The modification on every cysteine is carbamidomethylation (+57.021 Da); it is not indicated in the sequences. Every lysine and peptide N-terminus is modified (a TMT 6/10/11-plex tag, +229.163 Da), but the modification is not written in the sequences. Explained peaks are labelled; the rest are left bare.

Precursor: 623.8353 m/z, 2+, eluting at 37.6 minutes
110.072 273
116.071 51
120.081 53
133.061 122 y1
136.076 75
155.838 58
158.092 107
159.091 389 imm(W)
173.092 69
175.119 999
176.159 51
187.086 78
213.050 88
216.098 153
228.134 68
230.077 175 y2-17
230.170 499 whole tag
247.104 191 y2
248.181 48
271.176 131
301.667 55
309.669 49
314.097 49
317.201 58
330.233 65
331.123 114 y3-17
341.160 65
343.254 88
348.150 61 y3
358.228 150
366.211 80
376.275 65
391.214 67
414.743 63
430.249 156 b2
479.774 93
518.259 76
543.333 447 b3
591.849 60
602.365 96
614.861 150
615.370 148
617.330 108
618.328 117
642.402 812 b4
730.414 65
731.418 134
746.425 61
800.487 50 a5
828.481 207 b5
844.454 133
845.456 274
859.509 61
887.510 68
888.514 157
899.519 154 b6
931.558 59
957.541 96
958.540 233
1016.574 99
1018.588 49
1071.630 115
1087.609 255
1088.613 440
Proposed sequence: EAIVWATNN [99%]
Molecular formula: C53[13C]4H88N13[15N]O17
Calculated mass: 1245.6556 Da
Error: +0.3 ppm
Bond coverage: 7 of 8
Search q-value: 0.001
Organism: Oceanidesulfovibrio marinus
Precursor neutral mass: 1245.656 Da
Specificity: one end was not made by the enzyme
Stretches of unproven order: E1-A2

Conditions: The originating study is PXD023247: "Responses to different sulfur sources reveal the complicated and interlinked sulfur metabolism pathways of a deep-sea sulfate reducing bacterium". In terms of species, the sample is from Oceanidesulfovibrio marinus. Sample conditions: run type: fraction series; strain: CS1; material: cells. Proteins were cut into peptides with trypsin. Spectra were acquired by HCD fragmentation; the instrument was Q Exactive Plus.